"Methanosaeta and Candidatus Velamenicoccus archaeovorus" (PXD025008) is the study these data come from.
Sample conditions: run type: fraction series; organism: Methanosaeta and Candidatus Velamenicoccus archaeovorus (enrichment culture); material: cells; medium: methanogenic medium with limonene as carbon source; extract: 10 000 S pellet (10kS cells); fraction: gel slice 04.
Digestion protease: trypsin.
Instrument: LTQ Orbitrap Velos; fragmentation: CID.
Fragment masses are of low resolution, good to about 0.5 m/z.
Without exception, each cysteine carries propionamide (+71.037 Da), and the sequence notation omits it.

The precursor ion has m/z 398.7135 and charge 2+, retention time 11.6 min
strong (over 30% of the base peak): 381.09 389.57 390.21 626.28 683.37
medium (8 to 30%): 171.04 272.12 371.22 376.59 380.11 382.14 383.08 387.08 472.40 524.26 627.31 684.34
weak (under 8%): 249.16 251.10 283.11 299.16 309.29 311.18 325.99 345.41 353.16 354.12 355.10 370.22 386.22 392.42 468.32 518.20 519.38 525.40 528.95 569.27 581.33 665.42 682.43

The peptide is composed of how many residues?
8 amino acid residues.

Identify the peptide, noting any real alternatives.
IGGTGTYK
Chance of being right: 0.99

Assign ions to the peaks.
171.04 -> b2, 311.18 -> b4-H2O, 386.22 -> b5, 389.57 -> parent-H2O^2+, 468.32 -> y4, 569.27 -> y5, 626.28 -> y6, 627.31 -> y6 isotope, 665.42 -> y7-H2O, 683.37 -> y7, 684.34 -> y7 isotope

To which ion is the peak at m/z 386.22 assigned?
m/z 386.22 is identified as b5, representing the first 5 residues (IGGTG), charge 1+.